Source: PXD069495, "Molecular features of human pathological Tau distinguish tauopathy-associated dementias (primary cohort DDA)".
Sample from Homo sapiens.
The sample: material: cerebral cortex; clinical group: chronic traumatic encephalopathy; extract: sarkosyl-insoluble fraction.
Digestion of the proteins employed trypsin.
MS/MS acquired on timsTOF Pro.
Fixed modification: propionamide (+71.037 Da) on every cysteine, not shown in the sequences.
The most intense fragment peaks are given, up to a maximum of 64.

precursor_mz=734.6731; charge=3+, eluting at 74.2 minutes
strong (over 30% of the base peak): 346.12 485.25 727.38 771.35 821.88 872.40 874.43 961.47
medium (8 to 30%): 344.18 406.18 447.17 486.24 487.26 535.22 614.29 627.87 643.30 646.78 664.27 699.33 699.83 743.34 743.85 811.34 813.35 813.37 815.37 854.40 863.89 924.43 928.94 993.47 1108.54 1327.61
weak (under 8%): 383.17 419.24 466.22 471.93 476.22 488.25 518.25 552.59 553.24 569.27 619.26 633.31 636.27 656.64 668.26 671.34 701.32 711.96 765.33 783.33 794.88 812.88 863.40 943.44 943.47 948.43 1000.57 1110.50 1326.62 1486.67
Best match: SEEITTGSAW[+31.9898]FSFLESHNK
Confidence: strong
Modified residues: dioxidation on W10; Elemental formula: C97H140N24O35; Mass error: +2.8 ppm; Share of listed intensity explained: 67%; Backbone bonds with an ion: 13 of 18; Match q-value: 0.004
Assignments: 485.25 = y4 | 614.29 = y5 | 727.38 = y6 | 874.43 = y7 | 961.47 = y8 | 1108.54 = y9 | 1326.62 = y10 | 699.33 = y11(2+) | 771.35 = y13(2+) | 821.88 = y14(2+) | 872.40 = y15(2+) | 928.94 = y16(2+) | 993.47 = y17(2+) | 346.12 = b3 | 943.47 = y8-H2O | 812.88 = y14-H2O(2+) | 813.37 = y14-NH3(2+) | 863.40 = y15-H2O(2+) | 863.89 = y15-NH3(2+) | 643.30 = b6-H2O | 344.18 = int EIT | 699.83 = y11(2+) 13C | 1327.61 = y10 13C